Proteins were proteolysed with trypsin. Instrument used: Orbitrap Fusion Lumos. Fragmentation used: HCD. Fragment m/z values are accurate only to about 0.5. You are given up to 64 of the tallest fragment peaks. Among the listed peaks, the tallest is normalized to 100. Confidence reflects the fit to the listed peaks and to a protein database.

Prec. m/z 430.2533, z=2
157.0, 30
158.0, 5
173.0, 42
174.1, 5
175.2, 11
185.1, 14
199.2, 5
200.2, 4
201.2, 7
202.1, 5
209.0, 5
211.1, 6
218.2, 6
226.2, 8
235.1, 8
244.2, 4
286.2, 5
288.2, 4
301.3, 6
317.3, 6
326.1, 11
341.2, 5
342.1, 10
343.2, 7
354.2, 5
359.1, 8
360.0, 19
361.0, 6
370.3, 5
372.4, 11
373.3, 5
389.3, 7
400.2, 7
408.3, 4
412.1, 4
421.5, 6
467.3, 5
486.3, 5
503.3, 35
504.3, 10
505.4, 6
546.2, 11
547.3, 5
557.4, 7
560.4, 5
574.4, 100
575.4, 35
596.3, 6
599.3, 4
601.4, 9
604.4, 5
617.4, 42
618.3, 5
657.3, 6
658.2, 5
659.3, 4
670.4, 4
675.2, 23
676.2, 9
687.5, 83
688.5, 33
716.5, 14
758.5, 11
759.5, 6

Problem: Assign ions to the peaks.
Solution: 175.2 (y1 +R), 288.2 (y2 +L), 389.3 (y3 +T), 503.3 (y4 +N), 574.4 (y5 +A), 687.5 (y6 +I), 758.5 (y7 +A), 173.0 (b2 +TA), 286.2 (b3 +I), 486.3 (y4-NH3), 557.4 (y5-NH3), 670.4 (y6-NH3), 504.3 (y4 isotope), 575.4 (y5 isotope), 688.5 (y6 isotope), 759.5 (y7 isotope)

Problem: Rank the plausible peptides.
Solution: TAIANTLR
Certainty: 99%
Not ruled out: -

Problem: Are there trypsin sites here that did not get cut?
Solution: The peptide contains none.

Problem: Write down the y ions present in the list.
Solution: y1, y2, y3, y4, y5, y6 and y7.

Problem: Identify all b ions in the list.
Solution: b2 and b3.